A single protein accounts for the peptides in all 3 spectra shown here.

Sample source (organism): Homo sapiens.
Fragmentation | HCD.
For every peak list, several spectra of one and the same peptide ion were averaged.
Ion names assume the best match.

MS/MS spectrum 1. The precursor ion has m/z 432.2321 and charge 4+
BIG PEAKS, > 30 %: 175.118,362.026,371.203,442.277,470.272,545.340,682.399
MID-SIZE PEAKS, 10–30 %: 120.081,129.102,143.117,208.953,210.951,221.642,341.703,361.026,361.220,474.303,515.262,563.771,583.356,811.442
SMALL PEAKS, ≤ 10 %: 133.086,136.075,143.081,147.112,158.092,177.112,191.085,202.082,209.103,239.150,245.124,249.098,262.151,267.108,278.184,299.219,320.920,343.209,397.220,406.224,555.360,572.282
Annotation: b2-NH3 2+ = 120.081; y1-NH3 = 158.092; y1 = 175.118; internal-NS = 202.082; internal-HA = 209.103; b2-NH3 = 239.150; y2-NH3 = 245.124; internal-EH-H2O = 249.098; y2 = 262.151; internal-EH = 267.108; y6 2+ = 341.703; a3 = 343.209; y3 = 361.220; b3 = 371.203; y7-H2O 2+ = 397.220; y7 2+ = 406.224; a4 = 442.277; b4 = 470.272; y4 = 474.303; y9 2+ = 515.262; y5 = 545.340; a5 = 555.360; y10-NH3 2+ = 563.771; y10 2+ = 572.282; b5 = 583.356; y6 = 682.399; y7 = 811.442
Ranked matches:
  VRDVINSMEHAIVSR	confident, 99%

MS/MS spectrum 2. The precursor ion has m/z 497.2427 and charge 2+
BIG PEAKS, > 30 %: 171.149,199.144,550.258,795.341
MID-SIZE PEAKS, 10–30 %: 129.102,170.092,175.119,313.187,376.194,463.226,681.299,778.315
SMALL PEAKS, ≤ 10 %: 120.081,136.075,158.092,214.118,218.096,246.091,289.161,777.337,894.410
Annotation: y1-NH3 = 158.092; a2 = 171.149; y1 = 175.119; b2 = 199.144; internal-VN = 214.118; internal-NM-CO = 218.096; internal-NM = 246.091; y3 = 289.161; b3 = 313.187; y4 = 376.194; y5 = 463.226; y6 = 550.258; y7 = 681.299; y8-H2O = 777.337; y8-NH3 = 778.315; y8 = 795.341; y9 = 894.410
Ranked matches:
  VVNMSSSGGR	confident, 99%

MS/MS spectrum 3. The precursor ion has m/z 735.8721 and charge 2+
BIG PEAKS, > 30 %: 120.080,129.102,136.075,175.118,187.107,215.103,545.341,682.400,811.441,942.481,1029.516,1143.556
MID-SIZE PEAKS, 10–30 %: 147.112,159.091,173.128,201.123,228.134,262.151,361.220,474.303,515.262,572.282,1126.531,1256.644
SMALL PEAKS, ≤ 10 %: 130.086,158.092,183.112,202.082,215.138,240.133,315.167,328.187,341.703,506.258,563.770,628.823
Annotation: y1-NH3 = 158.092; y1 = 175.118; a2 = 187.107; internal-NS = 202.082; b2 = 215.103; internal-IN = 228.134; y2 = 262.151; internal-INS = 315.167; b3 = 328.187; y6 2+ = 341.703; y3 = 361.220; y4 = 474.303; y9-H2O 2+ = 506.258; y9 2+ = 515.262; y5 = 545.341; y10-NH3 2+ = 563.770; y10 2+ = 572.282; y11 2+ = 628.823; y6 = 682.400; y7 = 811.441; y8 = 942.481; y9 = 1029.516; y10-NH3 = 1126.531; y10 = 1143.556; y11 = 1256.644
Ranked matches:
  DVINSMEHAIVSR	confident, 99%

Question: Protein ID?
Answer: Short-chain dehydrogenase/reductase family 9C member 7 (SDR9C7, Q8NEX9).

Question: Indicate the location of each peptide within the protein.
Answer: VVNMSSSGGR (155-164), VRDVINSMEHAIVSR (257-271), DVINSMEHAIVSR (259-271).

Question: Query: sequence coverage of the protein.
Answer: The peptides include 25 of the 313 residues of the protein (8%).